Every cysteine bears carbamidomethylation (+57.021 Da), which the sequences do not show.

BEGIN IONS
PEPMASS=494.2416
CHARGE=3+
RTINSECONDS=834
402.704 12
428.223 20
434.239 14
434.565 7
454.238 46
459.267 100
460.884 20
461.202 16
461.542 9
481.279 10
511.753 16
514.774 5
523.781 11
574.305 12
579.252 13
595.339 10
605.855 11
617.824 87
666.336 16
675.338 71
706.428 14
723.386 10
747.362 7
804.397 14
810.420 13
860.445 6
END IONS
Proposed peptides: no peptide assigned

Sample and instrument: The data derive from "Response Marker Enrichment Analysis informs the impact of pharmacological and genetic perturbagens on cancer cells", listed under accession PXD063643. Organism(s): Homo sapiens. The sample: strain: P31/FUJ; material: acute myeloid leukaemia cell line cells; health: acute myeloid leukaemia; treatment: cytarabine; dose: 2 µM; time: 2 h; extract: phosphopeptide enrichment (TiO2). Digestion of the proteins employed trypsin. Recorded on Q Exactive.